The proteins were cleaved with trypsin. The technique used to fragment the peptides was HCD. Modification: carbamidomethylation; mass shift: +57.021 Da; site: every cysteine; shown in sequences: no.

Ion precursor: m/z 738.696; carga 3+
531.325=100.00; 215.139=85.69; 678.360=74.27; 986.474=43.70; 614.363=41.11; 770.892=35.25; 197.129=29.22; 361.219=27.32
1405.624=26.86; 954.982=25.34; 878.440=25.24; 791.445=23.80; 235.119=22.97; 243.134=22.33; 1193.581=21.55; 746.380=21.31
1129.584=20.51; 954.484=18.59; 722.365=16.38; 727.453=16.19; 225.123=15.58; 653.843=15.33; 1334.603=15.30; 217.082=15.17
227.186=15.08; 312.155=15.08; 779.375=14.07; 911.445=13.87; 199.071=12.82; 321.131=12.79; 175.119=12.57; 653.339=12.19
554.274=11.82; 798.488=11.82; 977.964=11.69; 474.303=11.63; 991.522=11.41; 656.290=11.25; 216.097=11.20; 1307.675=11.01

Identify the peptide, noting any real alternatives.
ELSENTPHLSDEALM[Oxidation]GLSVR 0.99

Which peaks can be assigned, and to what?
175.119 [y1], 361.219 [y3], 474.303 [y4], 531.325 [y5], 678.360 [y6], 791.445 [y7], 991.522 [y9], 1193.581 [y11], 653.843 [y12^2], 722.365 [y13^2], 770.892 [y14^2], 878.440 [y16^2], 986.474 [y18^2], 243.134 [b2], 614.363 [y6-64], 798.488 [y8-64], 1129.584 [y11-64], 977.964 [y18-17^2], 225.123 [b2-18], 312.155 [b3-18], 656.290 [b6-18], 1405.624 [b13-18], 215.139 [a2], 199.071 [internal SE-18], 216.097 [internal NT], 217.082 [internal SE], 235.119 [internal PH]

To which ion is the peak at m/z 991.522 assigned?
The identity of the m/z 991.522 peak is y9: the last 9 residues (EALMGLSVR), charge 1+.